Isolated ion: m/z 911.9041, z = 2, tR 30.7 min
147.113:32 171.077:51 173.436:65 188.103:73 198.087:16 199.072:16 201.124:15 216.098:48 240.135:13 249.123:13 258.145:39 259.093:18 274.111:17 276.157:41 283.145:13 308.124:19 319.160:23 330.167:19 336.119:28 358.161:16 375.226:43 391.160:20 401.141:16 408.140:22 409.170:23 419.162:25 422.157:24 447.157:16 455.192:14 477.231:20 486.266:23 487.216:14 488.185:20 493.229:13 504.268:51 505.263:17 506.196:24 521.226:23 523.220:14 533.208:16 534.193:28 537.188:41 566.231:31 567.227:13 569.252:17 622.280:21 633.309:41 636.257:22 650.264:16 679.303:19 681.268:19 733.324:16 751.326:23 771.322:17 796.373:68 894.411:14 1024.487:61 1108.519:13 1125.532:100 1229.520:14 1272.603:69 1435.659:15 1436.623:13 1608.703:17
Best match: NTDGYFTIDYEEVEK, high
Molecular formula: C81H115N17O31
Explained intensity: 57%
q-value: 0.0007
Organism: Fusobacterium nucleatum
Order taken from the database: N1-T2, D3-G4, I8-D9
Fragment ions: 147.113 -> y1; 276.157 -> y2; 375.226 -> y3; 504.268 -> y4; 633.309 -> y5; 796.373 -> y6; 1024.487 -> y8; 1125.532 -> y9; 1272.603 -> y10; 1435.659 -> y11; 216.098 -> b2; 258.145 -> y2-H2O; 1108.519 -> y9-NH3; 198.087 -> b2-H2O; 199.072 -> b2-NH3; 533.208 -> b5-H2O; 894.411 -> b8-H2O; 188.103 -> a2; 249.123 -> int FT; 259.093 -> int EE; 330.167 -> int TID; 336.119 -> int DGY; 358.161 -> int EEV; 408.140 -> int DYE; 422.157 -> int YEE; 493.229 -> int TIDY; 521.226 -> int IDYE; 537.188 -> int DYEE

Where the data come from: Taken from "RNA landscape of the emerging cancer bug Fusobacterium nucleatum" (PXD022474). Organism of origin: Fusobacterium nucleatum subsp. nucleatum ATCC 23726. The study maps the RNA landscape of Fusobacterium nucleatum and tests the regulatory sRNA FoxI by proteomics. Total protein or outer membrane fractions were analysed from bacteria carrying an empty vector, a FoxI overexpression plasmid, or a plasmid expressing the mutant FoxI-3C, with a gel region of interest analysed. Sample details: strain: ATCC 23726. Proteins were subjected to digestion with trypsin. Setup: Orbitrap Fusion, HCD.